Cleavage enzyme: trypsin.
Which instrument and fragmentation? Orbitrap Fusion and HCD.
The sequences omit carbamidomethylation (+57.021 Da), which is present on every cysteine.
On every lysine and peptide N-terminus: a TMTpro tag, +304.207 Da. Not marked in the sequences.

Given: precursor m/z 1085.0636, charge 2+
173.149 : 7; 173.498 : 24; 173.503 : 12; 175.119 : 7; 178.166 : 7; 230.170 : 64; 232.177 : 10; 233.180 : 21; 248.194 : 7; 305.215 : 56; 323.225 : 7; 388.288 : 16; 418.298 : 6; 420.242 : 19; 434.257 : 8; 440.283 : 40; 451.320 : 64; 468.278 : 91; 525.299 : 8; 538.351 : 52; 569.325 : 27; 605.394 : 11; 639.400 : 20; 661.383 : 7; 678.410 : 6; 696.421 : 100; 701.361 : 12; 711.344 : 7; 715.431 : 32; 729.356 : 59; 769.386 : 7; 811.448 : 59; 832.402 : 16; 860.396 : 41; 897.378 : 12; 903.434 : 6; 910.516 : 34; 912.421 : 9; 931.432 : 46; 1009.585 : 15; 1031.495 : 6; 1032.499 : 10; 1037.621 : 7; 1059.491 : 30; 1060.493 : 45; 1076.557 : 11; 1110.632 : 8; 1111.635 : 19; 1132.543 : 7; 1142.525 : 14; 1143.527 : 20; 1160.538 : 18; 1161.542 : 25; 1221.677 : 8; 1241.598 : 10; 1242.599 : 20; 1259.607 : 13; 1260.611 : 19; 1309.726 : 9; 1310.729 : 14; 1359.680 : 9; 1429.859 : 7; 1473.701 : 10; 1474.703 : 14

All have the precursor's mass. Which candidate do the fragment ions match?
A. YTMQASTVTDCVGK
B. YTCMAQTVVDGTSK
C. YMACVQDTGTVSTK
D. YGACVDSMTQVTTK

B: YTCMAQTVVDGTSK. Match counts for b and y ions: 3 for A, 18 for B, 3 for C and 3 for D.

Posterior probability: 99%
Peaks accounted for:
mz,ion
451.320,y1+
538.351,y2+
639.400,y3+
696.421,y4+
811.448,y5+
910.516,y6+
1009.585,y7+
1110.632,y8+
1309.726,y10+
468.278,b1+
569.325,b2+
729.356,b3+
860.396,b4+
931.432,b5+
1059.491,b6+
1160.538,b7+
1259.607,b8+
1473.701,b10+
678.410,y4-H2O+
711.344,b3-H2O+
1142.525,b7-H2O+
1241.598,b8-H2O+
440.283,a1+
701.361,a3+
832.402,a4+
903.434,a5+
1031.495,a6+
1132.543,a7+
1076.557,parent-NH3++
305.215,whole tag
1143.527,b7-H2O+ isotope
1161.542,b7+ isotope
1260.611,b8+ isotope
1310.729,y10+ isotope
1474.703,b10+ isotope